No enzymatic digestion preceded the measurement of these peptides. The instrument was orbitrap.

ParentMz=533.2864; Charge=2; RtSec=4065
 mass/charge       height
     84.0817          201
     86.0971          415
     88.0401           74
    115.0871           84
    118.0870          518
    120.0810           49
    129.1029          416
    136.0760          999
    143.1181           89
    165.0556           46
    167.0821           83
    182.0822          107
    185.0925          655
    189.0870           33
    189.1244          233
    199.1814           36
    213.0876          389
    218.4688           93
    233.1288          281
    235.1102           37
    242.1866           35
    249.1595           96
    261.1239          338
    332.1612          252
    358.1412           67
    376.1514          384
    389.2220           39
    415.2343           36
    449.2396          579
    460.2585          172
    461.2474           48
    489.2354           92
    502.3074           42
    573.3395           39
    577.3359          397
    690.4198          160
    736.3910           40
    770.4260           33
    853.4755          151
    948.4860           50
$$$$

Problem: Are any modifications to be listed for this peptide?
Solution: No reportable modification.

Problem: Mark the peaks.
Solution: 118.09 y1, 189.12 y2, 449.24 y4, 577.34 y5, 690.42 y6, 213.09 b2, 376.15 b3, 489.24 b4, 948.49 b8, 358.14 b3-H2O, 88.04 a1, 185.09 a2, 233.13 PY-CO internal, 235.11 YA internal, 242.19 LK internal, 261.12 PY internal, 332.16 PYA internal, 389.22 KPY internal, 460.26 KPYA internal, 502.31 PYLK internal, 84.08 immonium K-NH3, 86.10 immonium L/I, 136.08 immonium Y

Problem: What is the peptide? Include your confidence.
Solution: {"DPYLKPYAV": 0.99}